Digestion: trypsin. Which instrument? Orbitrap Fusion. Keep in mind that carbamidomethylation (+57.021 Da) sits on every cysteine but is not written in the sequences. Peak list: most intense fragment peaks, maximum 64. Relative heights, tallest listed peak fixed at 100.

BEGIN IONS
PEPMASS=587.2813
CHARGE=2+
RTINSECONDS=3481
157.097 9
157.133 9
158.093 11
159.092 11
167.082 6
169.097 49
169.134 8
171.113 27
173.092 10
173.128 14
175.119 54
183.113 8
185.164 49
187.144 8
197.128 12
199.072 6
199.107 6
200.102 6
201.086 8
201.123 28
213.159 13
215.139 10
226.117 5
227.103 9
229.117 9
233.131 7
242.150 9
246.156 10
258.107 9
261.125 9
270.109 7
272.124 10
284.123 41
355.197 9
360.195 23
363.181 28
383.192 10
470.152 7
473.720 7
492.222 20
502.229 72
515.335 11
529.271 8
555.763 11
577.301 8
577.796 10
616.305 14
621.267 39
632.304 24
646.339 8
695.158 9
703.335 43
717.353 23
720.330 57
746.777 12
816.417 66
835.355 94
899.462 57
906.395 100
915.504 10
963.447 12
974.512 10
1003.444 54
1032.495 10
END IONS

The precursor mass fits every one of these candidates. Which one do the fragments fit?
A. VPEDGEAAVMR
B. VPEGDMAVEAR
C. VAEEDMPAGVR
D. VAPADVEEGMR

Final answer: D, VAPADVEEGMR.

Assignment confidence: 99%
Annotated peaks: 158.09 y1-NH3, 169.10 internal AP, 171.11 b2, 175.12 y1, 201.12 internal VE-CO, 229.12 internal VE, 284.12 internal PAD, 363.18 y3, 383.19 internal PADV, 492.22 y4, 502.23 y9++, 621.27 y5, 720.33 y6, 835.36 y7, 906.40 y8, 1003.44 y9